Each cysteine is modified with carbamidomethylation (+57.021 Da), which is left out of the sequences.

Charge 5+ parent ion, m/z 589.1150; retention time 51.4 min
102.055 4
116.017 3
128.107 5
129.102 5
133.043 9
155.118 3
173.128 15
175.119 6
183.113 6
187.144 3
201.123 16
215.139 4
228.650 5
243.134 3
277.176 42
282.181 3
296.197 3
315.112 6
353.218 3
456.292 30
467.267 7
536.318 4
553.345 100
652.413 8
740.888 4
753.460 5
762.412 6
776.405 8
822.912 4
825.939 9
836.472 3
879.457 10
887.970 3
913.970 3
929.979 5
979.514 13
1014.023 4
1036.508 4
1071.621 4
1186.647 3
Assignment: VTLEYRPVIDKTLNEADCATVPPAIR
Probability correct: 90%
Formula: C129H213N35O41S
Calculated mass: 2940.5379 Da
Neutral mass: 2940.539 Da
Assigned peaks:
| m/z | ion |
|---|---|
| 102.055 | immonium E |
| 133.043 | immonium C(cam) |
| 173.128 | a2 |
| 175.119 | y1 |
| 183.113 | b2-H2O |
| 187.144 | internal TL-CO |
| 201.123 | b2 |
| 215.139 | internal TL |
| 228.650 | y4 2+ |
| 243.134 | internal LE |
| 277.176 | y5 2+ |
| 282.181 | internal PAI |
| 296.197 | b3-H2O |
| 456.292 | y4 |
| 536.318 | b9 2+ |
| 553.345 | y5 |
| 652.413 | y6 |
| 753.460 | y7 |
| 762.412 | b6 |
| 979.514 | b17 2+ |
| 1071.621 | b9 |
| 1186.647 | b10 |

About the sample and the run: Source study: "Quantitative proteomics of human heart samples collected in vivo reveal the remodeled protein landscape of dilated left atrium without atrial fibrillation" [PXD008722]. Species of origin: Homo sapiens. Experimental condition: material: right atrium biopsy; clinical group: mitral valve regurgitation; fraction: 10. The digest was prepared with trypsin. The instrument was Q Exactive, and the fragmentation method was HCD.